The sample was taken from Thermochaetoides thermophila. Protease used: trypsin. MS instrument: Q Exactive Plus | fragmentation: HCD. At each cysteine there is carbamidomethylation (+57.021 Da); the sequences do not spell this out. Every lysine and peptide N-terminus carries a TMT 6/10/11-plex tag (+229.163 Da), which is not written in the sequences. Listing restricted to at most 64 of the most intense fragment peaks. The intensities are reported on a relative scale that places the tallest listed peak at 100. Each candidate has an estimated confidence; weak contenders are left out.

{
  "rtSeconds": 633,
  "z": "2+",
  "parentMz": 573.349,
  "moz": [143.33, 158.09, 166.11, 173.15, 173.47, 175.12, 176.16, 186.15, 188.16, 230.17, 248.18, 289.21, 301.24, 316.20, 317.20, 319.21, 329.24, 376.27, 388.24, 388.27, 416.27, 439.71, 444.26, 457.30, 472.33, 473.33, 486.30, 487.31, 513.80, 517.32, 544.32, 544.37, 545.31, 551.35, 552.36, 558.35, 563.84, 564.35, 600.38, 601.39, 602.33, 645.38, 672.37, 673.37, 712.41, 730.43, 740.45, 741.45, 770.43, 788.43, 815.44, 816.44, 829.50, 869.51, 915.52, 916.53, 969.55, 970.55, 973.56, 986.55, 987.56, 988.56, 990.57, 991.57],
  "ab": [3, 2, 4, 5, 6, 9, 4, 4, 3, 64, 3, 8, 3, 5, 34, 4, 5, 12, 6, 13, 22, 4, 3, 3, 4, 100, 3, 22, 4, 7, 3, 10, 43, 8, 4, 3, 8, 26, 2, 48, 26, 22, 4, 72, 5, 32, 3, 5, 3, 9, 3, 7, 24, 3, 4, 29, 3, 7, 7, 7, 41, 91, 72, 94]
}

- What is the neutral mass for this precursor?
  Neutral mass = 2 × (m/z − 1.00728) = 1144.683 Da.

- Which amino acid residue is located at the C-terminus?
  K = lysine.

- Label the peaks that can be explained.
  473.33 [y2], 673.37 [b5], 230.17 [cleaved tag], 601.39 [y4], 545.31 [b3], 317.20 [b1], 730.43 [y5], 602.33 [b4], 564.35 [parent-18(2+)], 829.50 [y6], 416.27 [b2], 645.38 [a5], 388.27 [a2], 376.27 [y1], 544.37 [y3], 289.21 [a1], 517.32 [a3], 712.41 [y5-18], 770.43 [b6]

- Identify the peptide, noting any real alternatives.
  SVEGAPK (confident, 99%)
Looks chimeric with: VQSPVQTR, charge 2, m/z 572.34; its peaks: 175.12 [y1], 457.30 [b2], 544.32 [b3], 740.45 [b5], 815.44 [y7], 969.55 [b7]